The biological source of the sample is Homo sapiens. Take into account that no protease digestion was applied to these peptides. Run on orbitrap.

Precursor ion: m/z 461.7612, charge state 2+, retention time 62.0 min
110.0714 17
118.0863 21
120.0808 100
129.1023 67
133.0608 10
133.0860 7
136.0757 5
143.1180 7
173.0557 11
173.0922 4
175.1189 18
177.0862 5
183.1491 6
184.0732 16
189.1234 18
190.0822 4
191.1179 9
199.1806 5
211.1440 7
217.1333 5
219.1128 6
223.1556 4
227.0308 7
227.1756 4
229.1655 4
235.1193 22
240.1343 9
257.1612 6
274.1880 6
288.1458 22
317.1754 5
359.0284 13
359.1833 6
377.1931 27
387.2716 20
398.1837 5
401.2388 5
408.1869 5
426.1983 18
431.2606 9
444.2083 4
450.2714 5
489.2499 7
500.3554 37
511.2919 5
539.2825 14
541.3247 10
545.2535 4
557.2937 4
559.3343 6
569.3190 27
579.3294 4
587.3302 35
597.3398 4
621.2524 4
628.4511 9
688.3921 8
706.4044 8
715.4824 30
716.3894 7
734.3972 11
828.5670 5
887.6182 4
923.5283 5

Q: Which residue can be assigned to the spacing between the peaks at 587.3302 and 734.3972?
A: The peaks are 147.0670 apart, matching phenylalanine (F) with residue mass 147.0684.

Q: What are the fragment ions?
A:
110.0714  immonium H
118.0863  y_1
120.0808  immonium F
183.1491  internal PL-CO
189.1234  y_2
191.1179  internal FA-CO
211.1440  internal PL
219.1128  internal FA
235.1193  b_2
240.1343  internal PAA
288.1458  b_3-H2O
359.1833  b_4-H2O
377.1931  b_4
450.2714  internal PAAPL
559.3343  a_6
569.3190  b_6-H2O
587.3302  b_6
597.3398  internal PAAPLF
706.4044  a_7
716.3894  b_7-H2O
734.3972  b_7

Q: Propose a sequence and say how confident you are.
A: HPAAPLFAV
Conf.: 0.99
Likely also present: EAKDLISKLLVR (3+), giving y_1 175.1189, y_2 274.1880, y_3 387.2716, b_4 444.2083, y_4 500.3554, b_5 557.2937, y_5 628.4511, y_6 715.4824, y_7 828.5670